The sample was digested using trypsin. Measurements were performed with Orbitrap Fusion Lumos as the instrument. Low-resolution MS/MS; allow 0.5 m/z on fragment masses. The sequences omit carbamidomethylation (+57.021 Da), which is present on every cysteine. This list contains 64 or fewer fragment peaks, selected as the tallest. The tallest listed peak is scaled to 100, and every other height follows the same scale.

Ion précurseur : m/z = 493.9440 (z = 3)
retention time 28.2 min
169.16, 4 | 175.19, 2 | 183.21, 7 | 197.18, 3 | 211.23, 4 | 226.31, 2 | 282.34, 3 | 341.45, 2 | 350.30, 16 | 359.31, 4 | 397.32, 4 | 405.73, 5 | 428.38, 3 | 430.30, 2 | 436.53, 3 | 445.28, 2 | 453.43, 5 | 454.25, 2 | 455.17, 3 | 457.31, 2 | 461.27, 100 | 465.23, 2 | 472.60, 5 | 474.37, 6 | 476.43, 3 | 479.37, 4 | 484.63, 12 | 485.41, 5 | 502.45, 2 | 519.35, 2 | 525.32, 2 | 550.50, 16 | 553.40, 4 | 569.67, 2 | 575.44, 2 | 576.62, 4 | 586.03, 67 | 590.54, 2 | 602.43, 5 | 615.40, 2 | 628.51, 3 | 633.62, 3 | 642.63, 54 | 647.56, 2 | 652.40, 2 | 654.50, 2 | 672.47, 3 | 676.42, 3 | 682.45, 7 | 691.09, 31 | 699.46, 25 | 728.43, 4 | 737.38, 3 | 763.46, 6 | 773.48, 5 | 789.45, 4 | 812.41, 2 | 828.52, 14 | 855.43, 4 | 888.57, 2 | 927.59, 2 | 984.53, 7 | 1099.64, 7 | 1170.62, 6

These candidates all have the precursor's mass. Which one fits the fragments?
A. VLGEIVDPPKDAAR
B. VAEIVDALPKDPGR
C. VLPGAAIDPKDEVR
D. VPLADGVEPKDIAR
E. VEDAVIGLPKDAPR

D, peptide VPLADGVEPKDIAR. Series b and y, matched ions: 3 for A, 5 for B, 5 for C, 18 for D and 4 for E.

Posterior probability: 99%
Peak annotations: 169.16 = a2, 175.19 = y1, 197.18 = b2, 282.34 = a3, 350.30 = y6 2+, 359.31 = y3, 457.31 = y4-NH3, 461.27 = y13 3+, 474.37 = y4, 484.63 = y9-NH3 2+, 550.50 = y10 2+, 553.40 = b6, 586.03 = y11 2+, 602.43 = y5, 642.63 = y12 2+, 652.40 = b7, 691.09 = y13 2+, 699.46 = y6, 763.46 = b8-H2O, 828.52 = y7, 927.59 = y8, 984.53 = y9, 1099.64 = y10, 1170.62 = y11